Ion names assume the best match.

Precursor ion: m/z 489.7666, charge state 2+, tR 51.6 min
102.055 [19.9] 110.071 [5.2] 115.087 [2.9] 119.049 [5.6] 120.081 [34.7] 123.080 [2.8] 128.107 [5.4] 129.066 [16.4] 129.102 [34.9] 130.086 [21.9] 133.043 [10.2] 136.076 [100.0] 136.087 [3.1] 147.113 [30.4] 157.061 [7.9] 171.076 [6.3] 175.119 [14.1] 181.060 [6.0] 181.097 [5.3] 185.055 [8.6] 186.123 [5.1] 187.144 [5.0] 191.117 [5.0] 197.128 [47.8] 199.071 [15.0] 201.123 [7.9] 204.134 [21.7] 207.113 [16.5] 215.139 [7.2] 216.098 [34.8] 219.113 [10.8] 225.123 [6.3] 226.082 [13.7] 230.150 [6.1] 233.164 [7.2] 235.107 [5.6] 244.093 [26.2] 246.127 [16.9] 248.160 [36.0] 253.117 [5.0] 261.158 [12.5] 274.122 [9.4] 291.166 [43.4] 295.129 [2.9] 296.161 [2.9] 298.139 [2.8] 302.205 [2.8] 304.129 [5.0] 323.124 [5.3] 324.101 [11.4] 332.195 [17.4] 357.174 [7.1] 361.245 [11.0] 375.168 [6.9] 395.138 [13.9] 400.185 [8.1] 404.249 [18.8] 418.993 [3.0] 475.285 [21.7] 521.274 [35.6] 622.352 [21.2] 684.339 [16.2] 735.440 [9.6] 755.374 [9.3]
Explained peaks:
ion	m/z
imm. E	102.055
imm. F	120.081
y1-H2O+	129.102
y1-NH3+	130.086
y1+	147.113
y2-H2O+	186.123
y2+	204.134
a2+	216.098
b2-H2O+	226.082
b2+	244.093
y3+	291.166
internal LFA	332.195
b3+	357.174
y4+	404.249
y5+	475.285
y6+	622.352
y7+	735.440
Peptide: NELFALSGK
Certainty: firm, 99%
Calculated monoisotopic mass: 977.5182 Da
Precursor mass error: +0.5 ppm
Intensity explained: 41%
Bond coverage: 7 of 8
From protein: Uncharacterized protein (PTTT1_LOCUS11125, A0A8J9S2C5)
Protein positions: 215-223
Precursor neutral mass: 977.519 Da
Residues the ladder does not order: N1-E2

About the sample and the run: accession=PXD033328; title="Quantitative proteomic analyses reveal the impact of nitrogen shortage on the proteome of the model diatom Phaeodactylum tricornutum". Sampled organism(s): Phaeodactylum tricornutum. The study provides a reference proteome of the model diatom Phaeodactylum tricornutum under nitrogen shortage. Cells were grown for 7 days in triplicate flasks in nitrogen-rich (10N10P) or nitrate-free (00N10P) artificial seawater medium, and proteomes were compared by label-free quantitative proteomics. Experimental condition: strain: Pt1 CCMP2561; material: cells; time: 7 days. The proteins underwent trypsin digestion. Spectra were recorded on Q Exactive HF using HCD fragmentation.